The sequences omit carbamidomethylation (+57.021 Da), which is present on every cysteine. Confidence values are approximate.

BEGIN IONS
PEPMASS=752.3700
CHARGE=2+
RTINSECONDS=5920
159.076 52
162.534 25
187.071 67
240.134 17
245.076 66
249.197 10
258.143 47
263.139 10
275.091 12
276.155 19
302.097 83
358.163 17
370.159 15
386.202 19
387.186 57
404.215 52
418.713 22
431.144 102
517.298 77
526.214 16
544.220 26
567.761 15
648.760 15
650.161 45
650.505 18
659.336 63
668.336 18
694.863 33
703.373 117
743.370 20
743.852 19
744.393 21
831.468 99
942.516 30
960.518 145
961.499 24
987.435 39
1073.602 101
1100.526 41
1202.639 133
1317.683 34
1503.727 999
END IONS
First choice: DADELEKWIQEK
ID confidence: 99%
Chemical formula: C66H102N16O24 | Explained intensity: 91%
Fragment matches: p = 1503.727, y7 = 960.518, y9 = 1202.639, y5 = 703.373, b4 = 431.144, y8 = 1073.602, y6 = 831.468, b3 = 302.097, y4 = 517.298, b2 = 187.071, DE internal = 245.076, y10(2+) = 659.336, y3-NH3 = 387.186, a2 = 159.076, y3 = 404.215, y2-H2O = 258.143, b9 = 1100.526, b8 = 987.435, y10 = 1317.683, y11(2+) = 694.863, y7-H2O = 942.516, b5 = 544.220, p-H2O(2+) = 743.370, y2 = 276.155, y3-H2O = 386.202, p-NH3(2+) = 743.852, DEL internal = 358.163, b5-H2O = 526.214

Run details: The sample was obtained from Carassius carassius. Proteins were proteolysed with trypsin. For these measurements the instrument was Q Exactive.